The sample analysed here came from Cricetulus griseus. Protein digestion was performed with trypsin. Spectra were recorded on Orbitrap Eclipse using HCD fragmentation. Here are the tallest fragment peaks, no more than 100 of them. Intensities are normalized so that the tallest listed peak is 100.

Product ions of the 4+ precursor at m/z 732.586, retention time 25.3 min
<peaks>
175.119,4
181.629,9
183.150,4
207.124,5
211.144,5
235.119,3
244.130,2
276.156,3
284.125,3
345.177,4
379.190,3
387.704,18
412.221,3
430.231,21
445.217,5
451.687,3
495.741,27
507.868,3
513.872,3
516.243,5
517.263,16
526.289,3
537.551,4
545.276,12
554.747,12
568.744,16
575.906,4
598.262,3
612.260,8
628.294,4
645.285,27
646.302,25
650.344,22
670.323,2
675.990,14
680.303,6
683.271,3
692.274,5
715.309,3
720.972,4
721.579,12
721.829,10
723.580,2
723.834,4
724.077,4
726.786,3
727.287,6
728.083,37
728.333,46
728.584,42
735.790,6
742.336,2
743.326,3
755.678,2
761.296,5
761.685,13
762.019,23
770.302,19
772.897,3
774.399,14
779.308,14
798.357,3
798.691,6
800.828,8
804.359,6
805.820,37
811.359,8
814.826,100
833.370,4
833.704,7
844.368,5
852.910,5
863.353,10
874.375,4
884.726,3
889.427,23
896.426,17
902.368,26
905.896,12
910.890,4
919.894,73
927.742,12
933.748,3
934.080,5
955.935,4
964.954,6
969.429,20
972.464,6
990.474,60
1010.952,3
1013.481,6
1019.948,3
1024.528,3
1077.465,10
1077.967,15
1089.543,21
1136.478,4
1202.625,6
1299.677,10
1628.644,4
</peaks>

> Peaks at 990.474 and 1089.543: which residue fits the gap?
The separation is 99.069, consistent with valine (V) at residue mass 99.068.

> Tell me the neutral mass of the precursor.
2926.315 Da; that is (m/z − 1.00728) times 4.

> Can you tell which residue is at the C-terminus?
Lysine, written K.

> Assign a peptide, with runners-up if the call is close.
TREEEPC[+57.0215]PHSC[+57.0215]SSAPLVTDKESPGEK - very strong, 99%

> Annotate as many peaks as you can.
183.15 is internal PL-CO | 207.12 is internal PH-CO | 211.14 is internal PL | 235.12 is internal PH | 244.13 is internal DK | 276.16 is y2 | 284.13 is internal PGE | 345.18 is internal TDK | 379.19 is y7-NH3++ | 387.70 is y7++ | 412.22 is y4-H2O | 430.23 is y4 | 445.22 is y8++ | 451.69 is b7++ | 495.74 is y9++ | 516.24 is b4 | 517.26 is y5 | 526.29 is internal PLVTD | 545.28 is y10++ | 568.74 is b9++ | 575.91 is b15+++ | 612.26 is b10++ | 628.29 is y6-H2O | 645.29 is b5 | 646.30 is y6 | 650.34 is y12++ | 675.99 is y19+++ | 680.30 is b18+++ | 683.27 is b11-H2O++ | 692.27 is b11++ | 726.79 is b12-H2O++ | 728.08 is parent-H2O++++ | 728.33 is parent-NH3++++ | 728.58 is parent-NH3++++ iso1 | 735.79 is b12++ | 742.34 is b6 | 761.69 is y21+++ | 762.02 is y21+++ iso1 | 770.30 is b13-H2O++ | 772.90 is y15++ | 774.40 is y7 | 779.31 is b13++ | 804.36 is b21+++ | 805.82 is b14-H2O++ | 814.83 is b14++ | 833.37 is b22+++ | 833.70 is b22+++ iso1 | 852.91 is y16++ | 863.35 is b15++ | 874.38 is a7 | 884.73 is b24+++ | 889.43 is y8 | 896.43 is y17++ | 902.37 is b7 | 910.89 is b16-H2O++ | 919.89 is b16++ | 927.74 is b25+++ | 964.95 is y18++ | 969.43 is b17++ | 972.46 is y9-H2O | 990.47 is y9 | 1010.95 is b18-H2O++ | 1013.48 is y19++ | 1019.95 is b18++ | 1077.47 is b19++ | 1077.97 is b19++ iso1 | 1089.54 is y10 | 1136.48 is b9 | 1202.63 is y11 | 1299.68 is y12 | 1628.64 is b14

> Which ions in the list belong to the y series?
y2, y4, y5, y6, y7, y8, y9, y10, y11, y12, y15, y16, y17, y18, y19 and y21.

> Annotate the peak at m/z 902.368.
mz=902.368; ion=b7; description=the first 7 residues (TREEEPC), charge 1+

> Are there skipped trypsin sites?
The number of missed sites is 2: after R2 and K20.

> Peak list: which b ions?
b4, b5, b6, b7, b9, b10, b11, b12, b13, b14, b15, b16, b17, b18, b19, b21, b22, b24 and b25.